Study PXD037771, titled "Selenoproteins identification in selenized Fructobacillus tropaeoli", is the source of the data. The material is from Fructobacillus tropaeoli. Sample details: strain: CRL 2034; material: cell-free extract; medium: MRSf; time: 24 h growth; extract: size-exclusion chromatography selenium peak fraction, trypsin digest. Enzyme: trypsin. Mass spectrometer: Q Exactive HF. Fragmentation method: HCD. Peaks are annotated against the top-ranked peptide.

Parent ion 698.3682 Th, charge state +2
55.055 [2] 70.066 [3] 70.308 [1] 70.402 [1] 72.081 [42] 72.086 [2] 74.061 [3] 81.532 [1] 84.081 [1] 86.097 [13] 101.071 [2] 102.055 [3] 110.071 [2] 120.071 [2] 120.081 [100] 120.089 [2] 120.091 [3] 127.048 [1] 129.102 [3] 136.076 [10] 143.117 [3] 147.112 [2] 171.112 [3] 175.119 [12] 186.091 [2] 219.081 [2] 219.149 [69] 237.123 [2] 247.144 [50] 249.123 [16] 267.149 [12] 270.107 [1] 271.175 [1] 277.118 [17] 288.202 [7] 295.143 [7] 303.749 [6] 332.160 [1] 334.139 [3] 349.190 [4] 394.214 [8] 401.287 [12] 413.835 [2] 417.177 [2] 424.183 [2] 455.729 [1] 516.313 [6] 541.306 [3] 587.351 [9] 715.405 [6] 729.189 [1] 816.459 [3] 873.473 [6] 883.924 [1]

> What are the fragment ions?
- y(1)+, 175.119
- y(2)+, 288.202
- y(3)+, 401.287
- y(4)+, 516.313
- y(5)+, 587.351
- y(6)+, 715.405
- y(7)+, 816.459
- y(8)+, 873.473
- b(2)+, 247.144
- b(3)+, 394.214
- y(2)-NH3+, 271.175
- a(2)+, 219.149
- internal FE-CO, 249.123
- internal FF-CO, 267.149
- internal FE, 277.118
- internal FF, 295.143
- internal FEG, 334.139
- immonium V, 72.081
- immonium T, 74.061
- immonium L/I, 86.097
- immonium Q, 101.071
- immonium E, 102.055
- immonium F, 120.081

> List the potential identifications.
VFFEGTQADILR (prob. 0.99)

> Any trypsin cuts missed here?
Zero missed sites.

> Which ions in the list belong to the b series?
b2 and b3.

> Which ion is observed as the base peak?
m/z 120.081 is labelled immonium F, which refers to the immonium ion of phenylalanine.